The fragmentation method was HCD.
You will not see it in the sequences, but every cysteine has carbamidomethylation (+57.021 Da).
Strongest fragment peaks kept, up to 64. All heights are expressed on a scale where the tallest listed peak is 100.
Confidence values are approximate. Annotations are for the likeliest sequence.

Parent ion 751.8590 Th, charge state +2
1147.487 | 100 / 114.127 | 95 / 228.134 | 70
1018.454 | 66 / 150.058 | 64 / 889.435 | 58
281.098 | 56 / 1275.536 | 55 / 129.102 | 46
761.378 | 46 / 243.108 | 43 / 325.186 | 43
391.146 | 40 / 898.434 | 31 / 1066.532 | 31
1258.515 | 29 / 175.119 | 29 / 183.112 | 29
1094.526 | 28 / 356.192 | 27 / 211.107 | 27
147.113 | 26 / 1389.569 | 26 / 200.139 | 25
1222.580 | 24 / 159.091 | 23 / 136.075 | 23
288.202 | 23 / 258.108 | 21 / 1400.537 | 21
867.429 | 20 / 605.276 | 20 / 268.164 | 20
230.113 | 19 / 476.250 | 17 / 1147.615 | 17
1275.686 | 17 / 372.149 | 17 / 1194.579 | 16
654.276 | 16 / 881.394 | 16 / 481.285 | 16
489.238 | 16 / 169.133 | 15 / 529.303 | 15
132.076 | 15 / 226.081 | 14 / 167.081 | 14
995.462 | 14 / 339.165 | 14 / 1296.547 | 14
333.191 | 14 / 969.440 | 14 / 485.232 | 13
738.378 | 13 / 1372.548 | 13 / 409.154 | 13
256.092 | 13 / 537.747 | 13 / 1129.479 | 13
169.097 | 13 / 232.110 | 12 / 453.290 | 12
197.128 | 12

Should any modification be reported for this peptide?
No reportable modification.

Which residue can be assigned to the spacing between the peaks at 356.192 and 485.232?
Gap of 129.040 observed, consistent with residue mass 129.043 for glutamate (E).

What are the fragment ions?
| m/z | ion |
|---|---|
| 150.058 | y1 |
| 281.098 | y2 |
| 409.154 | y3 |
| 605.276 | y5 |
| 761.378 | y6 |
| 889.435 | y7 |
| 228.134 | b2 |
| 356.192 | b3 |
| 485.232 | b4 |
| 898.434 | b7 |
| 391.146 | y3-H2O |
| 211.107 | b2-NH3 |
| 339.165 | b3-NH3 |
| 489.238 | b8-H2O++ |
| 200.139 | a2 |
| 325.186 | int. PVQ |
| 372.149 | int. NQE |
| 481.285 | int. QRPV |

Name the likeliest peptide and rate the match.
INQEEQRPVQMM (high)

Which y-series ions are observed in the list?
y1, y2, y3, y5, y6 and y7.

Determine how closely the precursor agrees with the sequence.
m/z (calc) = 751.8581; error = +1.1 ppm.

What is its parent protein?
Serpin B9 (SERPINB9, P50453), residues 187 to 198.

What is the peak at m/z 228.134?
Peak m/z 228.134 -> b2: the first 2 residues (IN), charge 1+.